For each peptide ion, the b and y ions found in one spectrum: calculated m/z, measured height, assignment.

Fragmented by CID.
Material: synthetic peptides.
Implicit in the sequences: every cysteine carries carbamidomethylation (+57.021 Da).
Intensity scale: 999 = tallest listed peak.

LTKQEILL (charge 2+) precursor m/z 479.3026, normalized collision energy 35
215.139  120 [b_2]
245.186  410 [y_2]
343.234  70 [b_3]
357.213  140 [b_6^2]
358.270  50 [y_3]
413.755  999 [b_7^2]
422.761  80 [y_7^2]
471.293  70 [b_4]
600.335  130 [b_5]
615.371  30 [y_5]
713.419  859 [b_6]
743.466  330 [y_6]
826.503  529 [b_7]
844.514  80 [y_7]

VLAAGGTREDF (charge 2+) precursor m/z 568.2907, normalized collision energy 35
166.086  40 [y_1]
213.160  270 [b_2]
281.113  60 [y_2]
284.197  180 [b_3]
355.234  130 [b_4]
363.716  20 [b_8^2]
391.177  10 [y_7^2]
410.156  10 [y_3]
412.255  80 [b_5]
426.696  40 [y_8^2]
428.238  90 [b_9^2]
462.215  230 [y_9^2]
469.277  20 [b_6]
485.751  539 [b_10^2]
518.757  70 [y_10^2]
667.305  60 [y_5]
724.326  220 [y_6]
726.426  110 [b_8]
781.348  659 [y_7]
852.385  280 [y_8]
855.468  110 [b_9]
923.422  999 [y_9]
970.495  120 [b_10]

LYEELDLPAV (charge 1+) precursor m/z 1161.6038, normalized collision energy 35
399.260  20 [y_4]
535.240  40 [b_4]
648.324  50 [b_5]
763.351  240 [b_6]
876.435  999 [b_7]
973.488  30 [b_8]
1044.525  150 [b_9]

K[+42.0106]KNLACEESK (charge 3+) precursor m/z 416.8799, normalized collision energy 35
147.113  10 [y_1]
234.145  150 [y_2]
263.671  50 [b_4^2]
299.208  539 [b_2]
326.634  310 [y_5^2]
362.153  60 [y_6^2]
363.187  50 [y_3]
379.205  200 [b_6^2]
443.726  80 [b_7^2]
475.716  20 [y_8^2]
492.230  220 [y_4]
508.247  220 [b_8^2]
526.335  140 [b_4]
539.763  20 [y_9^2]
551.763  40 [b_9^2]
597.372  150 [b_5]
652.261  999 [y_5]
723.298  60 [y_6]
757.403  10 [b_6]

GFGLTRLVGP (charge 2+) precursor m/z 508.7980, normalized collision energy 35
173.092  136 [y_2]
205.097  159 [b_2]
262.119  295 [b_3]
272.160  204 [y_3]
373.221  23 [b_7^2]
375.203  295 [b_4]
378.242  45 [y_7^2]
385.245  204 [y_4]
406.753  159 [y_8^2]
422.756  91 [b_8^2]
476.250  227 [b_5]
480.287  885 [y_9^2]
541.346  250 [y_5]
632.352  272 [b_6]
642.393  999 [y_6]
745.436  272 [b_7]
755.477  114 [y_7]
812.499  613 [y_8]

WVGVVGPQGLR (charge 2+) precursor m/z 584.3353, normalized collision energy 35
175.119  20 [y_1]
286.155  290 [b_2]
288.203  10 [y_2]
343.176  120 [b_3]
345.224  50 [y_3]
442.245  410 [b_4]
491.296  20 [y_10^2]
541.313  440 [b_5]
570.336  220 [y_5]
598.335  50 [b_6]
627.357  849 [y_6]
726.426  959 [y_7]
823.446  60 [b_8]
825.494  50 [y_8]
882.516  999 [y_9]
981.584  20 [y_10]
993.552  50 [b_10]

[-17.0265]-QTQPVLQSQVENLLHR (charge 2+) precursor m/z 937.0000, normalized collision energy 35
312.178  160 [y_2]
341.146  80 [b_3]
425.262  150 [y_3]
438.198  200 [b_4]
537.267  390 [b_5]
538.346  190 [y_4]
548.299  10 [y_9^2]
612.328  20 [y_10^2]
650.351  170 [b_6]
652.389  240 [y_5]
668.870  230 [y_11^2]
766.931  999 [y_13^2]
778.409  40 [b_7]
781.432  350 [y_6]
830.960  30 [y_14^2]
865.441  80 [b_8]
880.500  210 [y_7]
881.484  150 [y_15^2]
993.500  10 [b_9]
1008.559  160 [y_8]
1092.568  100 [b_10]
1095.591  669 [y_9]
1221.611  40 [b_11]
1223.649  500 [y_10]
1335.654  20 [b_12]
1336.733  330 [y_11]
1435.802  20 [y_12]
1448.738  170 [b_13]
1532.854  40 [y_13]
1698.881  110 [b_15]

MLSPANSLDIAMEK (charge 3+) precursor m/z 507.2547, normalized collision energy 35
147.113  17 [y_1]
245.132  34 [b_2]
276.155  34 [y_2]
296.162  68 [y_5^2]
353.676  68 [y_6^2]
407.196  254 [y_3]
410.218  51 [y_7^2]
429.217  34 [b_4]
453.734  51 [y_8^2]
478.233  288 [y_4]
500.254  186 [b_5]
546.274  51 [y_10^2]
591.317  169 [y_5]
594.800  17 [y_11^2]
614.297  51 [b_6]
638.316  356 [y_12^2]
694.858  17 [y_13^2]
701.329  68 [b_7]
706.344  999 [y_6]
814.413  34 [b_8]
819.428  34 [y_7]
929.440  34 [b_9]

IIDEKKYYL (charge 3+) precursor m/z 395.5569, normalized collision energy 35
132.102  30 [y_1]
227.175  130 [b_2]
342.202  420 [b_3]
357.713  70 [y_5^2]
364.221  20 [b_6^2]
422.234  779 [y_6^2]
471.245  60 [b_4]
479.748  789 [y_7^2]
527.284  70 [b_8^2]
536.290  999 [y_8^2]
586.324  20 [y_4]